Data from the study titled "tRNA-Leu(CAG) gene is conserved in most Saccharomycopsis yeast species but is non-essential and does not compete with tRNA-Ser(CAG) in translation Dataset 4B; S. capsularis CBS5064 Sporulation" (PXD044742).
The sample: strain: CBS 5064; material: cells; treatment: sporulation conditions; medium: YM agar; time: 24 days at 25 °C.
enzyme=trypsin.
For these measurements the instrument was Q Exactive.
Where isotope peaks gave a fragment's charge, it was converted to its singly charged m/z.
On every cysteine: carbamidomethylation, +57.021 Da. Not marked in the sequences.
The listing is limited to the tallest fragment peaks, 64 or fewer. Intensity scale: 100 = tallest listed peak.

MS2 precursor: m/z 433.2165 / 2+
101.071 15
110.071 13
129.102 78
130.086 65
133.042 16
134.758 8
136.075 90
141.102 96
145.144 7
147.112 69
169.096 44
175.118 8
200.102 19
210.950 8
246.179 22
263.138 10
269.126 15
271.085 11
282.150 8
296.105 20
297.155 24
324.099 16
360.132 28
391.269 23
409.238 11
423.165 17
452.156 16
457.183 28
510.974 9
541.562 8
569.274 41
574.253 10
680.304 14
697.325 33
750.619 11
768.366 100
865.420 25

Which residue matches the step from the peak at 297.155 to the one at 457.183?
The residue mass of cysteine (C) with carbamidomethylation is 160.031, which matches the gap of 160.028.

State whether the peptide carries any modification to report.
None to report.

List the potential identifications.
PAQCYVK, high, 99%

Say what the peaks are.
147.112 y(1)
246.179 y(2)
409.238 y(3)
569.274 y(4)
697.325 y(5)
768.366 y(6)
169.096 b(2)
297.155 b(3)
457.183 b(4)
129.102 y(1)-18
130.086 y(1)-17
680.304 y(5)-17
141.102 a(2)
865.420 precursor
200.102 AQ internal
263.138 YV internal
296.105 CY-28 internal
324.099 CY internal
360.132 AQC internal
423.165 CYV internal
452.156 QCY internal
101.071 imm(Q)
133.042 imm(C(cam))
136.075 imm(Y)